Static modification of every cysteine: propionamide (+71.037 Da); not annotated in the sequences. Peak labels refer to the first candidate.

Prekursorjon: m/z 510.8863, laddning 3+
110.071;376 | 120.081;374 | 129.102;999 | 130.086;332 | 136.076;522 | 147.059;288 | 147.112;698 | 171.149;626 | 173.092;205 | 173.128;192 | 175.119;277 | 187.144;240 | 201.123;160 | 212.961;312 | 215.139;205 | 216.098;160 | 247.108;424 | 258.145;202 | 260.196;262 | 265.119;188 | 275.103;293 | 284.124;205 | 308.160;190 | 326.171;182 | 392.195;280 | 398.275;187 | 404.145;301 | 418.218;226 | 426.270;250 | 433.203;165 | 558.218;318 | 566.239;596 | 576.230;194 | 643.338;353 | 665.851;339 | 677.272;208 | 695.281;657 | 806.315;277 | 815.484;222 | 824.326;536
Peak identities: 147.11 (y1); 392.20 (y3); 566.24 (y4); 695.28 (y5); 824.33 (y6); 129.10 (y1-H2O); 130.09 (y1-NH3); 201.12 (y2-NH3); 677.27 (y5-H2O); 806.32 (y6-H2O); 275.10 (b2-H2O); 404.15 (b3-H2O); 576.23 (b5-H2O); 265.12 (a2); 173.09 (internal AT); 187.14 (internal TL-CO); 215.14 (internal TL); 136.08 (immonium Y)
Peptide matches:
* EYEATLEECCAK: highly likely
Molecular formula: C63H99N15O25S2; Precursor error: -0.5 ppm; Source protein: Albumin (ALB, P02769); Species: Bos taurus; Residues whose order the peaks leave open: E1-L6, C10-A11

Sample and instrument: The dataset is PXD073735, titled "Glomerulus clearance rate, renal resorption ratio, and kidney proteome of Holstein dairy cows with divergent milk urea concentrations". The biological material was derived from Bos taurus. Experimental condition: strain: German Holstein; material: kidney cortex and medulla; medium: total mixed ration, 15% crude protein. Cleavage enzyme: trypsin. Measurements were performed with Q Exactive HF as the instrument.